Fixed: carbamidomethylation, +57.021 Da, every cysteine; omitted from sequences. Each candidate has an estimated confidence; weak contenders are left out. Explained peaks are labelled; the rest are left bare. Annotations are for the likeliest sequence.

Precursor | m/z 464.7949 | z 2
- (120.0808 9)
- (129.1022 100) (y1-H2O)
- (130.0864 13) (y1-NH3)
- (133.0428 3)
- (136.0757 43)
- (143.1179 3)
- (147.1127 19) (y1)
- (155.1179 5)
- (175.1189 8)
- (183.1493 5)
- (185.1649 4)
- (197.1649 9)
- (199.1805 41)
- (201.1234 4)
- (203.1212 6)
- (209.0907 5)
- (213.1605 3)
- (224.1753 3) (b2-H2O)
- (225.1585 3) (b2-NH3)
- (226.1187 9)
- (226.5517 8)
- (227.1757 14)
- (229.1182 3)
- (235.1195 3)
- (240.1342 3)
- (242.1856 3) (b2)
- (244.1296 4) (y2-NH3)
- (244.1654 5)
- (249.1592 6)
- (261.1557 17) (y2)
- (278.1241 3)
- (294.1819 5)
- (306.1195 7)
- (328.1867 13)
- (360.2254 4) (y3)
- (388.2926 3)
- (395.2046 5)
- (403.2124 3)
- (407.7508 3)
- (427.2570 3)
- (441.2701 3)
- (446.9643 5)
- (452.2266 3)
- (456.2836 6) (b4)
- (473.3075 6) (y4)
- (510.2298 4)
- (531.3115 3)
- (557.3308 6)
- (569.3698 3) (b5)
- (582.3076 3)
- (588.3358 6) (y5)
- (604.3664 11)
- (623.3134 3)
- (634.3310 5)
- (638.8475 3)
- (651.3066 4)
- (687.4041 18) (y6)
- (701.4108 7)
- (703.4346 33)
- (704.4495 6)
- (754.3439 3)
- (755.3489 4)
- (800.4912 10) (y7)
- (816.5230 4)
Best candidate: KIVDLVNK (99%)
Modified residues: none
Chemical formula: C42H77N11O12
Calculated monoisotopic mass: 927.5753 Da
Precursor error: -0.1 ppm
Protein match: Adenosyl-chloride synthase (Ferpe_0318, H9UAB6)
Protein positions: 104-111
Taxon: Fervidobacterium pennivorans

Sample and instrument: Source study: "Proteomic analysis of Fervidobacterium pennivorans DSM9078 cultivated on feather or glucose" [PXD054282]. The biological source of the sample is Fervidobacterium pennivorans DSM 9078. Recorded for this sample: strain: DSM 9078; genome: CP003260. Digestion of the proteins employed trypsin. Source instrument: Orbitrap Exploris 480.